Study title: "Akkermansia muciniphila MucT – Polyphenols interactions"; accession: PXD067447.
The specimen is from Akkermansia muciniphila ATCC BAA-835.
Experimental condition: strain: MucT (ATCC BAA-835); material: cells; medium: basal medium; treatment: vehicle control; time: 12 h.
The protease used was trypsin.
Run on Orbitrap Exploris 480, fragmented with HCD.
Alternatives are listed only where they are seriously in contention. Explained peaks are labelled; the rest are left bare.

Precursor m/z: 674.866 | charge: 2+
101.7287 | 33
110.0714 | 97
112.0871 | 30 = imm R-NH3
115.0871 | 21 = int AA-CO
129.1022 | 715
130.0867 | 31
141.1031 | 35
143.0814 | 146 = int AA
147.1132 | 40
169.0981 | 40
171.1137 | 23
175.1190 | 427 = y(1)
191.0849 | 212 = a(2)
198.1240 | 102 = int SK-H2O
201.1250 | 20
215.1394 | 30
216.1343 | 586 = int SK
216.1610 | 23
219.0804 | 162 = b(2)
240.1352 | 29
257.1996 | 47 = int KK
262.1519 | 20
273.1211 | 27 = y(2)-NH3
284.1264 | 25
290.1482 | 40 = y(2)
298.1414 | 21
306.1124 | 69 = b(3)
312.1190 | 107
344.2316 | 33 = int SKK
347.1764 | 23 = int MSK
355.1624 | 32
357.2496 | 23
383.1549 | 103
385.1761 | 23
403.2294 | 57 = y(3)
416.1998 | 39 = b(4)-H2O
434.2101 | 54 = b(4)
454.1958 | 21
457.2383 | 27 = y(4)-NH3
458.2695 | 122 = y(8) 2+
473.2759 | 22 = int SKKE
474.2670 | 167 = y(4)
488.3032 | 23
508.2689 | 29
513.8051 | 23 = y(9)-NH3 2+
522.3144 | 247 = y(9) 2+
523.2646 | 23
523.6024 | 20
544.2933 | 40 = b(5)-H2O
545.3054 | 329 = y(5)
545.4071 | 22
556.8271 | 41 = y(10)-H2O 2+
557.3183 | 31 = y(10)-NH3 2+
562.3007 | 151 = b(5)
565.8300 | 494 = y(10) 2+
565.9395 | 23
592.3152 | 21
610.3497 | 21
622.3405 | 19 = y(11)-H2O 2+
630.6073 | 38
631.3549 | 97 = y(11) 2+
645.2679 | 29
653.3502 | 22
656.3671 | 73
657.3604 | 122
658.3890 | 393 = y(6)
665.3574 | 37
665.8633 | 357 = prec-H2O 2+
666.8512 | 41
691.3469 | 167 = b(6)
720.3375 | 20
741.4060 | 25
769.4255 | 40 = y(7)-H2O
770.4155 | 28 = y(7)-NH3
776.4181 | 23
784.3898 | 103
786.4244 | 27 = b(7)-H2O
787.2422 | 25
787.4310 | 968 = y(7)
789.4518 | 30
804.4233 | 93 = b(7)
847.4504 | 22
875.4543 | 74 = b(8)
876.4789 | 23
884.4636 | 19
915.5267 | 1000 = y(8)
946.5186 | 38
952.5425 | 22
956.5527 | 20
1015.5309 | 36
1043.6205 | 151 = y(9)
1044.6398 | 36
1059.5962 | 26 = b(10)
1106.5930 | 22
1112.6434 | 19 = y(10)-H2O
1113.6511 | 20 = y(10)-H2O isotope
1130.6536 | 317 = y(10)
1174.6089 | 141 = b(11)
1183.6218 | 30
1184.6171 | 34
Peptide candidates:
1. SMSKKELAALDR	0.99
Modified residues: none | Share of listed intensity explained: 75% | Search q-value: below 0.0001 | Organism: Akkermansia muciniphila | Stretches of unproven order: none